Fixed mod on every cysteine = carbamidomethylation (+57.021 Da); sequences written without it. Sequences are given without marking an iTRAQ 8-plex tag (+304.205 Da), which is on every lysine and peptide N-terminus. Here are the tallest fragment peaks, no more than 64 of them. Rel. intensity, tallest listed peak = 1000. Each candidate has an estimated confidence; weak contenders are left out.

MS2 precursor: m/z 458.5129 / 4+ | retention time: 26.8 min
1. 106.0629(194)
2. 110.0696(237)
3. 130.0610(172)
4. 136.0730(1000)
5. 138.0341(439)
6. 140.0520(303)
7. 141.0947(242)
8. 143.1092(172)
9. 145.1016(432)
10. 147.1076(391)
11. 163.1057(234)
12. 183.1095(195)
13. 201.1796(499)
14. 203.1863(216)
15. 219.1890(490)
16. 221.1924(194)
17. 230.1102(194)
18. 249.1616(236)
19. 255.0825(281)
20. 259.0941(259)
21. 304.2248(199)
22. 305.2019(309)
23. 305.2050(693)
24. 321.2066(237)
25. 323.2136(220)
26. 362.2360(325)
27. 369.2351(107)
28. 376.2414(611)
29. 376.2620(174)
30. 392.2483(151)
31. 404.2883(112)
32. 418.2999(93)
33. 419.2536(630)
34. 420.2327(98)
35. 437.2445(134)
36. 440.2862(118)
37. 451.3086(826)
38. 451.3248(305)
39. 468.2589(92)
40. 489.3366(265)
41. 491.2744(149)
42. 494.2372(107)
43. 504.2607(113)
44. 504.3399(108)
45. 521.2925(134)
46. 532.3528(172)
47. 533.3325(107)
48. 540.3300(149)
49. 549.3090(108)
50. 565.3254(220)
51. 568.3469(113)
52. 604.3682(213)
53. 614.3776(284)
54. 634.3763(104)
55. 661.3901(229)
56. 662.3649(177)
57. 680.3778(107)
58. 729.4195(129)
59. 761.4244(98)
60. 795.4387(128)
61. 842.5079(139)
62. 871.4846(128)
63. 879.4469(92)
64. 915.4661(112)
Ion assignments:
* 451.3248 = y1 +K
* 614.3776 = y2 +Y
* 729.4195 = y3 +D
* 842.5079 = y4 +L
* 362.2360 = b1 +G
* 419.2536 = b2 +G
* 532.3528 = b3 +L
* 661.3901 = b4 +E
* 504.3399 = a3
* 136.0730 = imm Y
Possible peptides:
- GGLETQVLDYK (95%)
Molecular formula: C68[13C]14H135N19[15N]2O25; Mass error: -6.7 ppm; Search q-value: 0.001; Precursor neutral mass: 1830.022 Da; Order taken from the database: T5-V7

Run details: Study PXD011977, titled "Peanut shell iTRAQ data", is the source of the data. Sample origin: Arachis hypogaea. The sample: run type: fraction series; material: shell; extract: high-pH reversed-phase peptide fraction; itraq channels: mixed treatment conditions. Digest: trypsin. Measured on TripleTOF 5600.